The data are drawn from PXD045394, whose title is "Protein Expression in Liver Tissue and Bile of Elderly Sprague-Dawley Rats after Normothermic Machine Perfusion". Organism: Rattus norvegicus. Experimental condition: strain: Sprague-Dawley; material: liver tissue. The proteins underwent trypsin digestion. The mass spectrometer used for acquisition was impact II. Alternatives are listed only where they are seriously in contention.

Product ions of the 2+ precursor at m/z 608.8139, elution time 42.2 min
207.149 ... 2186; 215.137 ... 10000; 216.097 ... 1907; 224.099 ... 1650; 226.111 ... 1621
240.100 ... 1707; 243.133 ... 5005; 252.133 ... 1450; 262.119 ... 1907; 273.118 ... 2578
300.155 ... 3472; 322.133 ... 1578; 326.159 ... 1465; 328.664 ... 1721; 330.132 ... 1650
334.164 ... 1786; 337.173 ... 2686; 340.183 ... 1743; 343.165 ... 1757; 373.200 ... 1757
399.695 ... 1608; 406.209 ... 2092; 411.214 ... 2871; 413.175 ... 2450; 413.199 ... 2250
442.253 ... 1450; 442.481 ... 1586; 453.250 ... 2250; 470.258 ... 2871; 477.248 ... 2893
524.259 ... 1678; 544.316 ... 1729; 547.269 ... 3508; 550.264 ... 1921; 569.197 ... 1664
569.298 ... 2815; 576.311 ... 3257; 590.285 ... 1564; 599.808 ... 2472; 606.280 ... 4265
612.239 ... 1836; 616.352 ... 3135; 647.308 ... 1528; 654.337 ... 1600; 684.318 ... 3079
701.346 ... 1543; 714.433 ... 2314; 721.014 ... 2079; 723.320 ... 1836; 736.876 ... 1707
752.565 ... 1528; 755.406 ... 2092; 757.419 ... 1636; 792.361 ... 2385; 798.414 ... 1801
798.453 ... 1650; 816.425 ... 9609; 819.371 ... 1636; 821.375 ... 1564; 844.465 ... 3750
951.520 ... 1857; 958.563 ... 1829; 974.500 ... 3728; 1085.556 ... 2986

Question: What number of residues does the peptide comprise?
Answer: 11 residues in total.

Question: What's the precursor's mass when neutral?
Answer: First m/z − 1.00728, then × 2: 1215.613 Da.

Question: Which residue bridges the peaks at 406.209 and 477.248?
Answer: The distance between the peaks is 71.039, which fits the residue mass of alanine (A), 71.037.

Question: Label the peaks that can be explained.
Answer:
* 215.137 = a2
* 243.133 = b2
* 300.155 = b3
* 340.183 = int(PLE)
* 406.209 = y3
* 477.248 = y4
* 599.808 = precursor-H2O++
* 798.414 = y7-H2O
* 816.425 = y7
* 974.500 = y9

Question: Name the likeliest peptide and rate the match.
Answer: IEGTPLEAMQK 0.99

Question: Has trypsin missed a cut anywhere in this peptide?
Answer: Missed sites: 0.

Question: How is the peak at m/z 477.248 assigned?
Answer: m/z 477.248 is assigned as y4, that is, the last 4 residues (AMQK), charge 1+.